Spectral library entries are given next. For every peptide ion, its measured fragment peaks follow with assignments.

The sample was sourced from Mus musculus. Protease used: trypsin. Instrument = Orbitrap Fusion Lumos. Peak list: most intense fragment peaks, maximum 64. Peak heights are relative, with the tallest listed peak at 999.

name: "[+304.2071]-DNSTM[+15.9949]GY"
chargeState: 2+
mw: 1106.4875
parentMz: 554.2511
mz: [110.071, 136.075, 141.065, 153.065, 165.054, 167.081, 175.118, 176.081, 177.069, 182.081, 183.112, 185.091, 193.096, 195.087, 201.123, 205.063, 211.107, 221.103, 230.170, 239.102, 249.098, 266.158, 289.105, 302.156, 305.214, 322.139, 322.240, 323.224, 326.156, 334.669, 335.161, 343.674, 348.256, 364.124, 376.251, 386.137, 388.287, 405.176, 408.712, 420.241, 437.267, 447.288, 451.319, 506.288, 522.356, 534.283, 548.372, 574.257, 593.320, 603.305, 621.315, 631.279, 675.357, 678.336, 686.342, 687.325, 694.368, 704.352, 722.363, 744.363, 805.400, 859.389, 951.550, 952.547]
RelativeIntensity: [454, 687, 85, 165, 198, 105, 346, 81, 144, 577, 161, 89, 373, 76, 243, 204, 106, 277, 473, 313, 428, 109, 273, 190, 434, 248, 96, 151, 123, 380, 716, 307, 112, 355, 230, 78, 122, 93, 114, 999, 103, 111, 505, 204, 279, 870, 126, 83, 321, 398, 652, 181, 229, 266, 124, 89, 243, 866, 428, 131, 78, 126, 90, 177]
ion: [null, "Imm-Y", null, null, null, null, null, null, null, "y1+", null, null, null, null, null, null, null, null, null, "y2+", null, null, null, null, "intact tag", "y3-CH4SO+", null, null, null, null, null, null, null, null, null, "y3+", null, null, null, "b1+", null, null, null, "a2+", null, "b2+", null, null, "a3+", "b3-H2O+", "b3+", null, null, null, null, null, "a4+", "b4-H2O+", "b4+", null, "b5-CH4SO+", null, null, null]
How sure: 99%

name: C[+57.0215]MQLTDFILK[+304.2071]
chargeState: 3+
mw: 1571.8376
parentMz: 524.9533
mz: [110.071, 120.080, 136.075, 143.118, 157.097, 171.112, 175.119, 199.180, 214.155, 216.080, 229.118, 230.170, 235.107, 242.149, 260.106, 264.083, 286.140, 292.078, 305.214, 309.105, 312.177, 325.187, 362.235, 364.150, 385.207, 388.287, 390.303, 406.262, 418.298, 420.136, 440.213, 441.197, 450.317, 451.319, 458.224, 468.277, 503.387, 505.225, 506.275, 522.183, 531.382, 533.220, 563.401, 564.403, 616.257, 634.267, 635.430, 636.427, 660.424, 662.422, 663.425, 664.423, 677.487, 731.284, 749.294, 762.493, 763.492, 818.512, 819.514, 820.513, 853.483, 878.349, 896.361, 1572.881]
RelativeIntensity: [27, 382, 26, 179, 29, 104, 26, 22, 26, 69, 38, 95, 23, 26, 29, 61, 69, 92, 123, 36, 24, 22, 24, 22, 53, 35, 163, 39, 473, 320, 41, 27, 35, 888, 53, 23, 44, 22, 36, 36, 999, 88, 26, 704, 57, 39, 31, 48, 51, 156, 280, 436, 45, 48, 113, 34, 79, 23, 64, 192, 33, 25, 45, 38]
ion: [null, "Imm-F", null, null, null, null, null, null, null, null, null, null, null, null, null, "a2+", null, "b2+", "intact tag", null, null, null, null, "internal TDF", null, null, null, null, null, "b3+", null, null, null, "y1+", "internal QLTD", null, null, "a4+", null, null, null, "b4+", null, "y2+", "b5-H2O+", "b5+", null, null, null, null, null, null, "y3+", "b6-H2O+", "b6+", null, null, null, null, null, null, "b7-H2O+", "b7+", null]
How sure: 99%

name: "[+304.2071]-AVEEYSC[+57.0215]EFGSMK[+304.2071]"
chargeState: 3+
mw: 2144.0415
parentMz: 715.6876
mz: [110.071, 119.049, 120.080, 136.075, 157.060, 175.119, 230.153, 230.170, 232.177, 248.069, 259.092, 259.107, 262.085, 290.080, 292.128, 302.113, 305.214, 348.255, 376.251, 388.287, 390.303, 414.278, 418.298, 442.273, 448.736, 451.319, 475.319, 483.247, 492.253, 517.365, 570.330, 574.386, 582.360, 604.361, 614.381, 669.391, 687.471, 704.497, 705.407, 708.404, 726.412, 732.401, 733.403, 743.444, 815.527, 816.534, 868.470, 873.480, 896.465, 912.547, 913.547, 965.487, 983.497, 1005.475, 1012.615, 1052.518, 1115.535, 1200.747, 1244.572, 1248.561, 1272.571, 1273.596, 1273.783, 1429.906]
RelativeIntensity: [41, 32, 228, 500, 34, 99, 60, 185, 48, 38, 32, 40, 46, 78, 32, 42, 159, 37, 172, 41, 128, 47, 196, 125, 39, 631, 226, 48, 81, 60, 137, 87, 208, 354, 108, 128, 61, 30, 74, 53, 331, 52, 999, 56, 31, 74, 67, 139, 281, 34, 79, 163, 174, 67, 59, 63, 31, 43, 48, 58, 60, 89, 558, 402]
ion: [null, null, "Imm-F", "Imm-Y", null, null, null, null, null, "internal SC[+57.0215]", "internal EE", null, "internal C[+57.0215]E-CO", "internal C[+57.0215]E", "internal FGS", null, "intact tag", "a1+", "b1+", null, null, null, null, null, null, "y1+", "b2+", null, null, null, null, null, "y2+", "b3+", null, "y3+", null, null, "a4+", "y4-H2O+", "y4+", null, "b4+", null, null, null, "a5+", "y5+", "b5+", null, null, "b6-H2O+", "b6+", null, null, null, null, null, "a8+", null, "b8+", null, null, null]
How sure: 99%

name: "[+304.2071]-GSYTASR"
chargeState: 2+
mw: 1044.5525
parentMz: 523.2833
mz: [110.071, 112.087, 115.086, 116.070, 136.075, 158.092, 159.076, 173.092, 175.119, 202.118, 223.107, 227.113, 230.170, 237.123, 244.140, 245.124, 247.107, 251.102, 262.151, 265.118, 290.113, 305.214, 316.161, 318.144, 333.187, 334.139, 336.157, 352.150, 355.173, 362.235, 391.160, 405.176, 417.209, 421.272, 425.201, 427.211, 429.218, 430.216, 434.235, 449.267, 539.245, 580.271, 584.335, 594.320, 597.298, 612.330, 669.350, 685.381, 695.366, 713.377, 798.372, 816.393, 828.391, 844.405, 846.412, 855.402, 868.404, 870.415, 871.413, 873.414, 885.425, 886.425, 888.432, 890.438]
RelativeIntensity: [60, 133, 86, 104, 343, 324, 48, 60, 696, 68, 144, 67, 96, 38, 43, 292, 50, 85, 114, 85, 52, 47, 114, 68, 137, 137, 79, 78, 62, 67, 43, 67, 39, 90, 45, 50, 47, 57, 91, 286, 84, 41, 168, 53, 59, 229, 54, 42, 164, 142, 89, 69, 60, 66, 88, 64, 73, 94, 293, 268, 176, 352, 857, 999]
ion: [null, "Imm-R-NH3", null, null, "Imm-Y", "y1-NH3+", null, null, "y1+", null, null, null, null, null, "y2-H2O+", "y2-NH3+", null, null, "y2+", null, null, "intact tag", "y3-NH3+", "internal YTA-H2O", "y3+", "internal SYT-H2O", "internal YTA", "internal SYT", null, "b1+", null, null, "y4-NH3+", "a2+", null, null, null, null, "y4+", "b2+", null, "y5-NH3+", "a3+", "b3-H2O+", "y5+", "b3+", null, "a4+", "b4-H2O+", "b4+", null, null, null, null, null, null, null, null, null, null, null, null, null, null]
How sure: 99%

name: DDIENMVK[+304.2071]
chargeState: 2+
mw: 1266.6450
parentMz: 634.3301
mz: [110.071, 120.080, 123.116, 136.075, 159.065, 170.092, 172.071, 175.119, 181.586, 185.055, 201.123, 203.066, 211.107, 216.123, 218.095, 219.086, 226.082, 230.170, 231.061, 232.176, 243.133, 244.092, 246.090, 262.151, 269.076, 281.109, 298.139, 305.214, 316.150, 319.139, 323.224, 344.145, 357.177, 375.132, 388.287, 392.246, 406.262, 419.238, 420.186, 420.241, 434.256, 451.319, 468.277, 473.187, 477.299, 493.294, 505.293, 542.207, 548.372, 550.388, 551.281, 555.308, 570.204, 605.394, 606.341, 621.353, 681.428, 721.387, 740.390, 778.444, 795.471, 854.431, 1109.624, 1112.627]
RelativeIntensity: [105, 159, 136, 53, 76, 49, 63, 126, 76, 114, 53, 101, 50, 442, 59, 156, 133, 368, 212, 46, 106, 122, 61, 100, 76, 47, 50, 247, 50, 70, 45, 88, 58, 51, 80, 47, 45, 62, 356, 165, 196, 999, 55, 48, 59, 42, 136, 43, 83, 526, 80, 41, 44, 69, 79, 57, 164, 56, 54, 49, 88, 64, 77, 60]
ion: [null, null, null, null, null, null, null, null, null, null, null, "a2+", null, null, null, null, null, null, "b2+", null, null, null, null, null, null, null, null, "intact tag", "a3+", null, null, "b3+", "internal IEN", "internal ENM", null, null, null, null, null, null, null, "y1+", null, "b4+", null, null, null, null, null, "y2+", null, null, "b5-NH3+", null, null, null, "y3+", null, null, "y4-NH3+", "y4+", null, null, null]
How sure: 99%